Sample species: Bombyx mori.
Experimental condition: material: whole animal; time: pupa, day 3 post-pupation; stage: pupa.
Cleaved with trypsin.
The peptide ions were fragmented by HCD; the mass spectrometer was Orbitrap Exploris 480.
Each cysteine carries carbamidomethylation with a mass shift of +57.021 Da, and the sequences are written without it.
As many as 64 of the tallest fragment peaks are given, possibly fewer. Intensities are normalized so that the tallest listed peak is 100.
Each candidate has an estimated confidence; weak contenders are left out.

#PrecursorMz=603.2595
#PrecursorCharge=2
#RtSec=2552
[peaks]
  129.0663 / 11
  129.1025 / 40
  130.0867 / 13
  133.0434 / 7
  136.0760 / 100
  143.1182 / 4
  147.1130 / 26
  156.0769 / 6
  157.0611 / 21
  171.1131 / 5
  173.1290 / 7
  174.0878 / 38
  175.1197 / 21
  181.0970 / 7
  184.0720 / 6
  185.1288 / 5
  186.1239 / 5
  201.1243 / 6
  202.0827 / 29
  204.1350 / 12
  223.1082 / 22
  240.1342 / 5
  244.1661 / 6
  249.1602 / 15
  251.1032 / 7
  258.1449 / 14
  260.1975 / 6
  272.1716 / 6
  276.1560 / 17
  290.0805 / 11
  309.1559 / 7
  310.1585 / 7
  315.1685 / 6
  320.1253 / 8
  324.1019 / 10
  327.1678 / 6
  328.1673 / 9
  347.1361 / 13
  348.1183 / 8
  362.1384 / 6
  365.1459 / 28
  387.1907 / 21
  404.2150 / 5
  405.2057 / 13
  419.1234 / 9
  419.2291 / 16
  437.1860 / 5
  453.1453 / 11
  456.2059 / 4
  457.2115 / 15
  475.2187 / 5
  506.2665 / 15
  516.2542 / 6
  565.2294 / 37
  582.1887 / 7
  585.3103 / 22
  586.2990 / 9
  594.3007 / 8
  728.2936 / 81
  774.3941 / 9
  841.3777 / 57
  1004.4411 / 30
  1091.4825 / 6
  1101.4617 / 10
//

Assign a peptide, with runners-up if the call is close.
  NSYIYCEEK: very high, 99%

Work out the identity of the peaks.
y1 = 147.1130, y2 = 276.1560, y4 = 565.2294, y5 = 728.2936, y6 = 841.3777, y7 = 1004.4411, y8 = 1091.4825, b2 = 202.0827, b3 = 365.1459, y1-H2O = 129.1025, y1-NH3 = 130.0867, y2-H2O = 258.1449, y3-H2O = 387.1907, b2-H2O = 184.0720, b3-H2O = 347.1361, b3-NH3 = 348.1183, a2 = 174.0878, int SY-CO = 223.1082, int SY = 251.1032, int CE = 290.0805, int YC = 324.1019, int CEE = 419.1234, int IYC = 437.1860, int YCE = 453.1453, int YCEE = 582.1887, imm(C(cam)) = 133.0434, imm(Y) = 136.0760

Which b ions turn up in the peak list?
b2 and b3.

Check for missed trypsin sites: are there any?
Missed cleavages: none.

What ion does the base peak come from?
It is imm(Y) at m/z 136.0760: the immonium ion of tyrosine.